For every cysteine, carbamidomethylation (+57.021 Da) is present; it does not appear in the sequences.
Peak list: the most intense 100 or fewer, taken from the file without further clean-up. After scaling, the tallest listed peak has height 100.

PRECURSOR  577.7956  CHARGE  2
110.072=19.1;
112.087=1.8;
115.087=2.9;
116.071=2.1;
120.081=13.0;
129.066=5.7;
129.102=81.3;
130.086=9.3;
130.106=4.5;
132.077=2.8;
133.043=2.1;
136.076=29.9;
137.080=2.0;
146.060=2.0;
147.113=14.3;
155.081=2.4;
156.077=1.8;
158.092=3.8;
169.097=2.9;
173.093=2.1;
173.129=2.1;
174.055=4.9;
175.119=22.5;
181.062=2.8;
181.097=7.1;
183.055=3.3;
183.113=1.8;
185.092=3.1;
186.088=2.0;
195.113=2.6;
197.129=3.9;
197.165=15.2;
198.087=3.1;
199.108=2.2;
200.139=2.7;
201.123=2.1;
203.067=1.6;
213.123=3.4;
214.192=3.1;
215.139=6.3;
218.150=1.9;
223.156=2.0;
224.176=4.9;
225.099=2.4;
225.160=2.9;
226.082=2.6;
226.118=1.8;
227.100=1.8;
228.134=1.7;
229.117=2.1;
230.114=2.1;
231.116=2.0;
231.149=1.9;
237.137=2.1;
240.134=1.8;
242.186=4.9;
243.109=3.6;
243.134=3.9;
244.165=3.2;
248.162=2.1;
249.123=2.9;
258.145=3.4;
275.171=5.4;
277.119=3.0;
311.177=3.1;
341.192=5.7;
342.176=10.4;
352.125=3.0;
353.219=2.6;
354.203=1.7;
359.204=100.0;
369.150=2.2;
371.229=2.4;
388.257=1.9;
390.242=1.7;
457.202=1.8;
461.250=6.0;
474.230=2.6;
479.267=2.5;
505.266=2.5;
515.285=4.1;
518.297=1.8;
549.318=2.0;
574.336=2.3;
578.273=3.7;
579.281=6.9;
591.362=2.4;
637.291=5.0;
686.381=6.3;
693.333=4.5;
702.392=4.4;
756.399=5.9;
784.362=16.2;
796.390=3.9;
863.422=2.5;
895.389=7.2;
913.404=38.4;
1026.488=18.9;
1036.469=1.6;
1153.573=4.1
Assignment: KIEFYDPSR
Match probability: 99%
Alternatives: none in contention
Modifications: none; Chemical formula: C53H79N13O16; Intensity explained: 49%; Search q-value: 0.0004; Residues the ladder does not order: P7-S8
Ion assignments:
112.087,immonium R-NH3
120.081,immonium F
136.076,immonium Y
137.080,immonium Y isotope
158.092,y1-NH3
175.119,y1
185.092,internal PS
214.192,a2
215.139,internal IE-CO
224.176,b2-H2O
225.160,b2-NH3
242.186,b2
243.134,internal IE
249.123,internal EF-CO
277.119,internal EF
341.192,y3-H2O
342.176,y3-NH3
353.219,b3-H2O
354.203,b3-NH3
359.204,y3
371.229,b3
457.202,y7++
474.230,y4
518.297,b4
637.291,y5
784.362,y6
796.390,b6
895.389,y7-H2O
913.404,y7
1026.488,y8

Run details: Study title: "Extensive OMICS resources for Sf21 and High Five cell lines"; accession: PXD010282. The study's record names Spodoptera frugiperda and Trichoplusia ni. The sample: strain: Sf21; material: cells; extract: tryptic peptides, high pH reversed-phase prefractionated; method: MaxQuant Andromeda peak list, HCD FTMS. The digest was prepared with trypsin. Where isotope peaks gave a fragment's charge, it was converted to its singly charged m/z.